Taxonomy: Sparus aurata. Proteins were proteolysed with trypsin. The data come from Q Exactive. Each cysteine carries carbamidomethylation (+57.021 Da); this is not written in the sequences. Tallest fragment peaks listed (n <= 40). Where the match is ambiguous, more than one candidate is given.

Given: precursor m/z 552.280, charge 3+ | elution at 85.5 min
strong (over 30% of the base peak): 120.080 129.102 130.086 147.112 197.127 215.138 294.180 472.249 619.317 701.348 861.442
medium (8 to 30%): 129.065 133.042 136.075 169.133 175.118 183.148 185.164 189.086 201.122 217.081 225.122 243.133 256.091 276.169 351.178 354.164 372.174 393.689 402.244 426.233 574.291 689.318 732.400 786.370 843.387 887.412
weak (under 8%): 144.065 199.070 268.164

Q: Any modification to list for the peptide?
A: No modifications to list.

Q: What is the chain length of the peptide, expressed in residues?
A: Length: 16 residues.

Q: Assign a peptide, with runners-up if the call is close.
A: PVAASLCIGPDGDLNR (confidence 99%)

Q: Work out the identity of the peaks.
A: 175.118 y(1)+, 402.244 y(3)+, 574.291 y(5)+, 689.318 y(6)+, 786.370 y(7)+, 393.689 y(7)++, 843.387 y(8)+, 197.127 b(2)+, 268.164 b(3)+, 426.233 b(5)+, 169.133 a(2)+, 133.042 immonium C(cam)

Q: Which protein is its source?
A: Betaine-homocysteine methyltransferase (LOC115592654, A0A671VFF0), residues 215 to 230; number of other genes with the same peptide: 1.

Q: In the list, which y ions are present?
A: y1, y3, y5, y6, y7 and y8.

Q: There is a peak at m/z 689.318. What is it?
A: The identity of the m/z 689.318 peak is y(6)+: the last 6 residues (DGDLNR), charge 1+.

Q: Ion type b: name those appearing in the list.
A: b2, b3 and b5.